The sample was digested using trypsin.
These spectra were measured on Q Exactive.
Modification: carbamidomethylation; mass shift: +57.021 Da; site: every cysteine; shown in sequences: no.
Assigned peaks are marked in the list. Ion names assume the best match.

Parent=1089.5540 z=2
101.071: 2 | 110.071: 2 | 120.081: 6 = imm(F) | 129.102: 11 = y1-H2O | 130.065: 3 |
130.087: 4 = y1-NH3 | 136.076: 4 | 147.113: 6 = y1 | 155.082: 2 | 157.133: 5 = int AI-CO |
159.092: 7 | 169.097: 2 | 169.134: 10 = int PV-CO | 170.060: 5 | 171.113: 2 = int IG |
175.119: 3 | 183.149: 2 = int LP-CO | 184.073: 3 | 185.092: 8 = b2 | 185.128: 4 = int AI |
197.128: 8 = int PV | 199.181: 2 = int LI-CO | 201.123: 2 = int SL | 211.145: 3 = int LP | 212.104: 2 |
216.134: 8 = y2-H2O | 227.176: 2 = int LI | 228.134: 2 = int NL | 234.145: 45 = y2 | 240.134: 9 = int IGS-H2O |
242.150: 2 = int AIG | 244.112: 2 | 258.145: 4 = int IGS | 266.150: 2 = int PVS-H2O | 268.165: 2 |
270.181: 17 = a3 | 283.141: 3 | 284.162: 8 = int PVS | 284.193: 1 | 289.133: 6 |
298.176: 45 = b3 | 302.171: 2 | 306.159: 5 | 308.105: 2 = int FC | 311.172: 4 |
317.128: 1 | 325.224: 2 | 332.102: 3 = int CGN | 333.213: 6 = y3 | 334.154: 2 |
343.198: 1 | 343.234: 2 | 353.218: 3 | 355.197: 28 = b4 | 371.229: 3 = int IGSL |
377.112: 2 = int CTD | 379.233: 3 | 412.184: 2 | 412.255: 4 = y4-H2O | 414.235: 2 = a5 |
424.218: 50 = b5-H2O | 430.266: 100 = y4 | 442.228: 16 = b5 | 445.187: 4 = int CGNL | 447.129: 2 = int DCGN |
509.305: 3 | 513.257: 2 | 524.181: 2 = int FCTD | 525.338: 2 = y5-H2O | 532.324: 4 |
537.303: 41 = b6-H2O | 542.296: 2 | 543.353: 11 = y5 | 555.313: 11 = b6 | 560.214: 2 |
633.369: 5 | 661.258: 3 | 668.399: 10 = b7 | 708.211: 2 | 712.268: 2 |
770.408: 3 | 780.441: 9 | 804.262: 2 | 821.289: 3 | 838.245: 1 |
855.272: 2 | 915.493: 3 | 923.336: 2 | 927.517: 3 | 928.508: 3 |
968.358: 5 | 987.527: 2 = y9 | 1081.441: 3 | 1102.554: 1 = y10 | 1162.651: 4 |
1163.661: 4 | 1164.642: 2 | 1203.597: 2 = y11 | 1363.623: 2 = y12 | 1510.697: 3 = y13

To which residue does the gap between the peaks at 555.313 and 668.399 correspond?
The spacing comes out at 113.086. That corresponds to leucine or isoleucine (L/I), residue mass 113.084.

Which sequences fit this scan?
[Acetyl]-AAIGSLIFCTDCGNLLPVSK (confident)